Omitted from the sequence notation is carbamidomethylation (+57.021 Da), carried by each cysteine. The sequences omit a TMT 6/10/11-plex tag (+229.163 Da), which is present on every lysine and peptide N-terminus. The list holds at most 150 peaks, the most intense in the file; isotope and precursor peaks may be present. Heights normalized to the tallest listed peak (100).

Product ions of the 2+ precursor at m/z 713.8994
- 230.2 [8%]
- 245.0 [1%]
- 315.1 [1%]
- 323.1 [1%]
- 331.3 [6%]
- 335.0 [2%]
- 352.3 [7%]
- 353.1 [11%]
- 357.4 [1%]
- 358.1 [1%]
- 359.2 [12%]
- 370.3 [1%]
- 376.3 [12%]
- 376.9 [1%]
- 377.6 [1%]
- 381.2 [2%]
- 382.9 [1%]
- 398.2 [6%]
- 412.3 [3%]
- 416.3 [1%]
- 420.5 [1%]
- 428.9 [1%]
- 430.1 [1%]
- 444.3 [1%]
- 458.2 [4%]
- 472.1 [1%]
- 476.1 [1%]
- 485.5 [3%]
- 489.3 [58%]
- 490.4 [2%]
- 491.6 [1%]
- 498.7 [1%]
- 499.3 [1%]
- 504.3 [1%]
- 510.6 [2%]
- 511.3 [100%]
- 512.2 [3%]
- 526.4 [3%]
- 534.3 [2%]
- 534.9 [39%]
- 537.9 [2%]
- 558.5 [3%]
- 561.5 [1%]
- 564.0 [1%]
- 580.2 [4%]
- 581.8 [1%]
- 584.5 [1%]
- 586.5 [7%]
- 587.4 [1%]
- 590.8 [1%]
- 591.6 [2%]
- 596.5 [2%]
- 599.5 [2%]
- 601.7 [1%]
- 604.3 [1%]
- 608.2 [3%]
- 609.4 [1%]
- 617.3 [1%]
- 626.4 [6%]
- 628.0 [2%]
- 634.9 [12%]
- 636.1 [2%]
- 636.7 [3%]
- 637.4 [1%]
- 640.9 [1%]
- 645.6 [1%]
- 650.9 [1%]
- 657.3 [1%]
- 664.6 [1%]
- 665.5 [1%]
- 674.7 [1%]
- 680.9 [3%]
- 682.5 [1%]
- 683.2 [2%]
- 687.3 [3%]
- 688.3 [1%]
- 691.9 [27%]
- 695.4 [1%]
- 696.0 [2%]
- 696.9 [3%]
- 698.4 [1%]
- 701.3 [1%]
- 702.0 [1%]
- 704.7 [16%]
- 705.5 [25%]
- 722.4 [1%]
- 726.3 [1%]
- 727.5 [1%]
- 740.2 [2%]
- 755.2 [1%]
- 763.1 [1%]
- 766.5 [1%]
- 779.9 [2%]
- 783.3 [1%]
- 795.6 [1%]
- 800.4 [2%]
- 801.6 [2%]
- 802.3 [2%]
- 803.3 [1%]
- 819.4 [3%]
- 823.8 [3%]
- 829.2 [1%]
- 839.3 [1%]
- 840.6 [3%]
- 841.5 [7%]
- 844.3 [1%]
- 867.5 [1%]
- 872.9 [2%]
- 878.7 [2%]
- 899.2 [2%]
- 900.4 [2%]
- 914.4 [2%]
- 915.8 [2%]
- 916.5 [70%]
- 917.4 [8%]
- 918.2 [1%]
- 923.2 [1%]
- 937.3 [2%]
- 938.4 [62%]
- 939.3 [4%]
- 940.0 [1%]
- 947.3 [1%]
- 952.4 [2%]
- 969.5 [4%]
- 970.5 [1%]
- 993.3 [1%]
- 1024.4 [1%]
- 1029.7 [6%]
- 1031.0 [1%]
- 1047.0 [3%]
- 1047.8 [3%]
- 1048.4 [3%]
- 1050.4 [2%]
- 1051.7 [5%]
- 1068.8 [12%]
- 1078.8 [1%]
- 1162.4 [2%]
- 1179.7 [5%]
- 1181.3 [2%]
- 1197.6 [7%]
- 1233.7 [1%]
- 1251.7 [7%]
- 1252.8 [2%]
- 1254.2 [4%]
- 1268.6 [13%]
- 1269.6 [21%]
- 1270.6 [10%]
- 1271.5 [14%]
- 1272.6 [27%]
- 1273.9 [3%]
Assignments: 376.3 = y1 +K; 489.3 = y2 +L; 626.4 = y3 +D[Cation:Na]; 841.5 = y5 +TN; 969.5 = y6 +Q; 1068.8 = y7 +V; 534.9 = y7^2; 359.2 = b1 +E; 458.2 = b2 +V; 687.3 = b4 +QT; 801.6 = b5 +N; 938.4 = b6 +D[Cation:Na]; 331.3 = a1; 558.5 = a3; 704.7 = precursor-H2O^2; 490.4 = y2 13C; 688.3 = b4 13C; 939.3 = b6 13C; 970.5 = y6 13C
Assignment: EVQTNDLK, carrying a sodium ion in place of a proton (+21.982 Da) at an undetermined site
Probability: 0.90
Also possible: n/a
Measured neutral mass: 1425.784 Da

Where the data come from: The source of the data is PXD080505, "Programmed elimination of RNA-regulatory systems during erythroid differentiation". The study's record names Homo sapiens and Mus musculus. Recorded for this sample: material: sorted blood reticulocytes; method: TMT multiplexed, SPS-MS3 with FAIMS; fraction: BPRP fraction 10. Digested with trypsin. The experiment used CID for fragmentation. Expect fragment mass errors of up to 0.5 m/z.